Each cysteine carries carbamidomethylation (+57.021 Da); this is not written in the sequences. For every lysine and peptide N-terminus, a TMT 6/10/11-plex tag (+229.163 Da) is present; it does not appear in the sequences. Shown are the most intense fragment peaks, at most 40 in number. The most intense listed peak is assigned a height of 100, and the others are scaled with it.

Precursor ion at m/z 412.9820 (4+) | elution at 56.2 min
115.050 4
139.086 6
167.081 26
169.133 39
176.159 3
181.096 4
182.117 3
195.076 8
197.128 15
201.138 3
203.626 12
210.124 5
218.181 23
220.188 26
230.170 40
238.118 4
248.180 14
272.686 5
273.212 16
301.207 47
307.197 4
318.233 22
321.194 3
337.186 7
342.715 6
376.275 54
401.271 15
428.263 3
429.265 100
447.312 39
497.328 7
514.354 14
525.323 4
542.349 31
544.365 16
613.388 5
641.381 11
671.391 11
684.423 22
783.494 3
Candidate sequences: {"AQLEPVAS[Phospho]PAK": "99%"}
Mods: phosphorylation on S8
Elemental formula: C65[13C]8H124N15[15N]2O23P
Share of listed intensity explained: 72%
Backbone bonds with an ion: 7 of 10
Source protein: Plectin (PLEC, Q15149)
Organism: Homo sapiens
Neutral mass: 1647.899 Da
Fragment assignments:
| m/z | ion |
|---|---|
| 376.275 | y1 |
| 447.312 | y2 |
| 544.365 | y3 |
| 272.686 | y3++ |
| 301.207 | b1 |
| 429.265 | b2 |
| 542.349 | b3 |
| 671.391 | b4 |
| 613.388 | y4-H3PO4 |
| 307.197 | y4-H3PO4++ |
| 684.423 | y5-H3PO4 |
| 342.715 | y5-H3PO4++ |
| 783.494 | y6-H3PO4 |
| 525.323 | b3-NH3 |
| 273.212 | a1 |
| 401.271 | a2 |
| 514.354 | a3 |
| 169.133 | int PV-CO |
| 197.128 | int PV |
| 230.170 | intact tag |

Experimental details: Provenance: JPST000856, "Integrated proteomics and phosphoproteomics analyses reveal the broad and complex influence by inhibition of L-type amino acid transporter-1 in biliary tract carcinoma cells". Source organism: Homo sapiens. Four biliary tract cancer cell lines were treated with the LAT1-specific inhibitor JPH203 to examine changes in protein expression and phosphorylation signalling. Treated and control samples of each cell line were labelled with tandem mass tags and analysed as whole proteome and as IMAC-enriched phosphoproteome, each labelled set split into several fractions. Sample details: strain: KKU-213; material: biliary tract cancer cells; extract: IMAC phosphopeptide enrichment. Proteolysis: trypsin. The experiment used Q Exactive as its mass spectrometer.